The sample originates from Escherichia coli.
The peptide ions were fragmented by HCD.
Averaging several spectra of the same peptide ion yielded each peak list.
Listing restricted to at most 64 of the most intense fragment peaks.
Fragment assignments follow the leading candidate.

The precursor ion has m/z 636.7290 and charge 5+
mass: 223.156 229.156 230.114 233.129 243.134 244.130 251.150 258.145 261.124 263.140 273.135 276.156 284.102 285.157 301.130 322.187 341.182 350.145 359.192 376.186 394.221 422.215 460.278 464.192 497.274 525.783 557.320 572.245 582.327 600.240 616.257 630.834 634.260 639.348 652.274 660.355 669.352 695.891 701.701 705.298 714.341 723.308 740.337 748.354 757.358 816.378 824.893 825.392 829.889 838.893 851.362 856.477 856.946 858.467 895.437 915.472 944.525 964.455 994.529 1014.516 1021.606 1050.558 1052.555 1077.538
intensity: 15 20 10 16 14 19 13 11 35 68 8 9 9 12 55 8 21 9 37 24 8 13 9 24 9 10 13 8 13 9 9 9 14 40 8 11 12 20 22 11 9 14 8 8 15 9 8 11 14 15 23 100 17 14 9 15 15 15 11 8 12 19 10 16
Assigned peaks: 276.156 -> y2 +EK; 460.278 -> y4 +AL; 660.355 -> y6 +AE; 856.477 -> y8 +PV; 497.274 -> y9^2+ +H; 1050.558 -> y10 +G; 525.783 -> y10^2+; 582.327 -> y11^2+ +L; 639.348 -> y12^2+ +N; 695.891 -> y13^2+ +I; 669.352 -> y18^3+; 701.701 -> y19^3+ +P; 301.130 -> b2 +YH; 464.192 -> b3 +Y; 652.274 -> b5 +TS; 723.308 -> b6 +A; 851.362 -> b7 +Q; 964.455 -> b8 +I; 1077.538 -> b9 +L; 757.358 -> b13^2+; 838.893 -> b14^2+ +Y; 895.437 -> b15^2+ +L; 258.145 -> y2-H2O; 630.834 -> y12-NH3^2+; 994.529 -> y18-H2O^2+; 634.260 -> b5-H2O; 705.298 -> b6-H2O; 748.354 -> b13-H2O^2+; 829.889 -> b14-H2O^2+; 273.135 -> a2; 243.134 -> int. LE; 285.157 -> int. NLG; 350.145 -> int. PHD; 422.215 -> int. NLGH; 600.240 -> int. PHDSY
Top candidate: YHYTSAQILPHDSYLINLGHPVAEALEK
Confidence: high
Also possible: none
Mods: none | Calculated monoisotopic mass: 3178.6087 Da | Matched intensity: 56% | Bonds covered: 19 of 27 | Residues whose order the peaks leave open: Y1-H2, T4-S5, H11-S13, P21-V22, A23-E24, A25-L26, E27-K28